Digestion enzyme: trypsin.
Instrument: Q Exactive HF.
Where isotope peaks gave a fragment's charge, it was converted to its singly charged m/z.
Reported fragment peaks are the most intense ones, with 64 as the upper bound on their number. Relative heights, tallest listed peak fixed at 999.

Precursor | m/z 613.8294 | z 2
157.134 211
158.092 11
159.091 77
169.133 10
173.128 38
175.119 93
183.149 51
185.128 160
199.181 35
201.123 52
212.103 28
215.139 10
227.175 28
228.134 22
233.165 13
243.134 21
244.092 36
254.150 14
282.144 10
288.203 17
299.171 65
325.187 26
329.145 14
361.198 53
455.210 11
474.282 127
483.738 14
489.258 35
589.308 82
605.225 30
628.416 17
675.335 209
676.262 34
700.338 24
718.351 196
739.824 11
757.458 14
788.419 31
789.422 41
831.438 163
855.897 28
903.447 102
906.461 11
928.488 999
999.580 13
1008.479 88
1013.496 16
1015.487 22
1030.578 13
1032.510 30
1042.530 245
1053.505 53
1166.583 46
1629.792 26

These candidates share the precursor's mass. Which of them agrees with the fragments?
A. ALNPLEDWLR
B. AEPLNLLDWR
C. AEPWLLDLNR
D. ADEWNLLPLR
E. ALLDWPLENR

Answer: A (ALNPLEDWLR). Matches (b and y ions) = 10 for A, 3 for B, 1 for C, 2 for D and 3 for E.

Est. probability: 0.99
Assigned peaks:
mz,ion
157.134,a2
158.092,y1-NH3
159.091,immonium W
175.119,y1
185.128,b2
212.103,int NP
215.139,int LE-CO
228.134,int LN
243.134,int LE
282.144,b3-NH3
288.203,y2
299.171,b3
325.187,int LNP
455.210,int PLED
474.282,y3
589.308,y4
700.338,y5-H2O
718.351,y5
831.438,y6
928.488,y7
1042.530,y8